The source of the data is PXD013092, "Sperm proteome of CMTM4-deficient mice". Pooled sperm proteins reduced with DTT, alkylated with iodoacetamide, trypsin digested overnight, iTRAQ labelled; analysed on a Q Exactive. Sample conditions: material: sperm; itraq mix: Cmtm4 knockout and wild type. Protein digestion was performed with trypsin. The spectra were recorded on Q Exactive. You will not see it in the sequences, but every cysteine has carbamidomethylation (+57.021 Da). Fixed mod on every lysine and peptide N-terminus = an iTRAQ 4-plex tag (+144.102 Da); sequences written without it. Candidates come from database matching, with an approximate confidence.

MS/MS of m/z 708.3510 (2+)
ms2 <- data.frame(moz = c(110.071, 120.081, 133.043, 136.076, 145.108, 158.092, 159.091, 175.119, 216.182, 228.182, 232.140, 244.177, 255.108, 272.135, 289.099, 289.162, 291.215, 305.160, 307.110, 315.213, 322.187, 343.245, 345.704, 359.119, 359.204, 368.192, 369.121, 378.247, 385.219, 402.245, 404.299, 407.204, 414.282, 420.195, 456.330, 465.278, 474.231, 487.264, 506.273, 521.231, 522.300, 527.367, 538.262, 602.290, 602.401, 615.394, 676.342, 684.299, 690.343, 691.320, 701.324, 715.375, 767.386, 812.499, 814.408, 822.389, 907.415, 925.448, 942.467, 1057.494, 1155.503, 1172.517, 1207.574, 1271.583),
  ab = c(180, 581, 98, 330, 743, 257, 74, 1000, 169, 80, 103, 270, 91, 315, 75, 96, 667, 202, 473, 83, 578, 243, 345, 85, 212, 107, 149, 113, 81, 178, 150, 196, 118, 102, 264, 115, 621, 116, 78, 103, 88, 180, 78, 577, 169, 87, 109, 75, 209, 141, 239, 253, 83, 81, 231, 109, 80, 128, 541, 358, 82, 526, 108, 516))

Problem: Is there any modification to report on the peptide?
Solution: No reportable modification.

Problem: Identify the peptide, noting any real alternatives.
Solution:
  VDDQIYSEFR - 0.99

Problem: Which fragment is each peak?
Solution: 175.119 [y1], 145.108 [intact tag], 474.231 [b3], 120.081 [immonium F], 322.187 [y2], 602.290 [b4], 942.467 [y7], 1172.517 [y9], 1057.494 [y8], 136.076 [immonium Y], 244.177 [b1], 158.092 [y1-NH3], 715.375 [b5], 701.324 [y5], 814.408 [y6], 359.204 [b2], 305.160 [y2-NH3], 216.182 [a1], 925.448 [y7-NH3], 521.231 [y4-NH3], 359.119 [int DDQ], 1155.503 [y9-NH3], 538.262 [y4], 684.299 [y5-NH3]

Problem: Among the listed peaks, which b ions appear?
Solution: b1, b2, b3, b4 and b5.